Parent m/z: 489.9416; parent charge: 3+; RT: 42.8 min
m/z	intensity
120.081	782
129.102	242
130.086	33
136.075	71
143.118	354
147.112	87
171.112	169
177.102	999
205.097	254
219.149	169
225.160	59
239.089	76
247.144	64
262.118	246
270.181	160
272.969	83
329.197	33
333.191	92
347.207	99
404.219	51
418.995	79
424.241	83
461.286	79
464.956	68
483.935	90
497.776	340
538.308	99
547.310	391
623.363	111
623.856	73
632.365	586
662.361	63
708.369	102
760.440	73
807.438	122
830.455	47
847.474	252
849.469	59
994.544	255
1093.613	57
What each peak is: 147.112 y1, 333.191 y2, 461.286 y3, 760.440 y6, 847.474 y7, 424.241 y7++, 994.544 y8, 497.776 y8++, 1093.613 y9, 547.310 y9++, 632.365 y11++, 205.097 b2, 262.118 b3, 708.369 b7, 129.102 y1-H2O, 130.086 y1-NH3, 830.455 y7-NH3, 538.308 y9-H2O++, 623.363 y11-H2O++, 177.102 a2, 483.935 p-H2O+++, 143.118 int(GI-CO), 171.112 int(GI), 219.149 int(VF-CO), 247.144 int(VF), 270.181 int(GIV), 120.081 imm. F
Proposed sequence: GFGIVFSNGKKWK, 99%
PTMs: none
Monoisotopic mass: 1466.8034 Da
Matched intensity: 87%
Cleavages seen: 9 of 12
Source protein: Cytochrome P450 2C9 (CYP2C9, P11712)
Taxon: Homo sapiens
Observed mass: 1466.803 Da
Order taken from the database: G1-F2, N8-K10

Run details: The sample was prepared from Homo sapiens. Cleavage enzyme: trypsin. Tandem mass spectra were obtained by HCD.